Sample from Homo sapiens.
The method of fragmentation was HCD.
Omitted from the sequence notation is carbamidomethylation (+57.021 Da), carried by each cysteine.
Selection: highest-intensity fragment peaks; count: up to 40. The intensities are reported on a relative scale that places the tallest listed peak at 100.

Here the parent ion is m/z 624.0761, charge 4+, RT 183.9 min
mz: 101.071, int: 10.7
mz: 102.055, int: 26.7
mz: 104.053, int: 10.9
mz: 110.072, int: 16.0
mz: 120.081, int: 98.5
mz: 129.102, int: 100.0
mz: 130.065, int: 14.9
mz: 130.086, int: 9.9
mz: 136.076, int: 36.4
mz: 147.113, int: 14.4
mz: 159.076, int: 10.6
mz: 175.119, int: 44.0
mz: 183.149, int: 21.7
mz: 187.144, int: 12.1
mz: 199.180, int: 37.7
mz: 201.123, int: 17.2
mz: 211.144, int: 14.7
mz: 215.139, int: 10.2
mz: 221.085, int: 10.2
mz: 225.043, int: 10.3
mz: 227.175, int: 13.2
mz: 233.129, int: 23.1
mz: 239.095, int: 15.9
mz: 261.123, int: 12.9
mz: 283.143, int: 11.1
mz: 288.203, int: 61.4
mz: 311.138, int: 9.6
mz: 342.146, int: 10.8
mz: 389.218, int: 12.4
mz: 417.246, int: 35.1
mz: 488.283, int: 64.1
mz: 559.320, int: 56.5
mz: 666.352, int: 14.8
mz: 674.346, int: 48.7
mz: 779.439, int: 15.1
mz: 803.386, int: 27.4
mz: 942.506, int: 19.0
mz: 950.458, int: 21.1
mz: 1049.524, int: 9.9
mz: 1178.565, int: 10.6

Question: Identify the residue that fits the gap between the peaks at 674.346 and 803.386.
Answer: The gap is 129.040, which matches glutamate (E), residue mass 129.043.

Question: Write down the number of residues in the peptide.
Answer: A total of 21 residues.

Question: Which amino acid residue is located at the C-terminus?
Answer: R, arginine.

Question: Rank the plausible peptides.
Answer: LPYKVTQDELKEVFEDAAEIR (confidence 0.99)

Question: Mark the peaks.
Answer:
imm F 120.081
y4+ 488.283
y2+ 288.203
y5+ 559.320
y6+ 674.346
y1+ 175.119
imm Y 136.076
y3+ 417.246
y7+ 803.386
imm E 102.055
PY-CO internal 233.129
a2+ 183.149
y8+ 950.458
VT internal 201.123
b2+ 211.144
PY internal 261.123
PYK internal 389.218
imm Q 101.071
y10+ 1178.565
y9+ 1049.524